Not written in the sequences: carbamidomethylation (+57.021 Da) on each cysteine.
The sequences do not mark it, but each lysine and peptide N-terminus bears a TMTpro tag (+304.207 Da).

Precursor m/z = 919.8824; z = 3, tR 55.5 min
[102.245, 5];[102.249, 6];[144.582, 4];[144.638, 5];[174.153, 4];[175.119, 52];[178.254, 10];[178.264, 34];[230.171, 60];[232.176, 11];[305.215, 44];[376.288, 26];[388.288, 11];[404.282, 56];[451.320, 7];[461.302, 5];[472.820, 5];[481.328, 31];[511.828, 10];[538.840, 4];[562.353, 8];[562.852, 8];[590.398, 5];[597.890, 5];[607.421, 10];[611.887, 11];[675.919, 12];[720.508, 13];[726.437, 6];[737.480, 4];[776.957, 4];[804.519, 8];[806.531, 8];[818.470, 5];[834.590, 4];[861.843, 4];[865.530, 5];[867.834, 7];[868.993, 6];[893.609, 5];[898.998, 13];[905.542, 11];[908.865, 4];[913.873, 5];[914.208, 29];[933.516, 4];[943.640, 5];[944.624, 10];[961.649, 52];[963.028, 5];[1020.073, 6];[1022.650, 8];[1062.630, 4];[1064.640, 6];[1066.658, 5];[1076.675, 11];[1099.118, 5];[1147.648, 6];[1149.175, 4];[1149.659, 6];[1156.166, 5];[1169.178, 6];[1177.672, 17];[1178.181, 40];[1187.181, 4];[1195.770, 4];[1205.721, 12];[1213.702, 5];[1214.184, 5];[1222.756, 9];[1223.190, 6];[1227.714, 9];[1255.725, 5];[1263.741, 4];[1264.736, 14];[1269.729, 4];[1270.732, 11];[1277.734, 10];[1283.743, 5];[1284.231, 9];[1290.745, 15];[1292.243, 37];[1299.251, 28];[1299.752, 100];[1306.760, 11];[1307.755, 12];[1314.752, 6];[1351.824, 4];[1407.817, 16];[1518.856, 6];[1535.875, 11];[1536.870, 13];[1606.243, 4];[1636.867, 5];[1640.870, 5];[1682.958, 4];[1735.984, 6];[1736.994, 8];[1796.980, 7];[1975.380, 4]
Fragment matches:
y(1)+	175.119
cleaved tag	305.215
a(1)+	376.288
b(1)+	404.282
b(2)+	461.302
y(5)-NH3++	472.820
y(5)++	481.328
b(4)++	511.828
y(6)++	538.840
b(5)++	562.353
b(5)++ iso1	562.852
y(2)-NH3+	590.398
y(2)+	607.421
b(6)++	611.887
b(7)++	675.919
y(3)+	720.508
b(8)++	726.437
b(9)++	776.957
b(3)+	893.609
b(11)++	898.998
precursor-H2O+++	913.873
precursor-NH3+++	914.208
y(5)-NH3+	944.624
y(5)+	961.649
b(12)++	963.028
b(4)+	1022.650
y(6)+	1076.675
y(14)++	1149.175
y(15)-NH3++	1169.178
y(15)++	1177.672
y(15)++ iso1	1178.181
y(7)+	1205.721
b(6)+	1222.756
b(15)-NH3++	1283.743
b(15)++	1292.243
y(8)+	1306.760
y(8)+ iso1	1307.755
y(9)+	1407.817
y(10)-NH3+	1518.856
y(10)+	1535.875
y(10)+ iso1	1536.870
y(12)+	1735.984
y(12)+ iso1	1736.994
b(11)+	1796.980
Candidates: {"VGKETVQTTEDQILKR": "99%"}
PTMs: only the fixed ones
Chemical formula: C102[13C]21H212N26[15N]6O37
Share of listed intensity explained: 55%

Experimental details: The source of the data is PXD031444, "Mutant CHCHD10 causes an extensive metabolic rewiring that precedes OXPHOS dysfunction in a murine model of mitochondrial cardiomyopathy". Sample origin: Mus musculus. Sample conditions: material: heart. Digestion: trypsin. Which instrument and fragmentation? Orbitrap Fusion Lumos and HCD.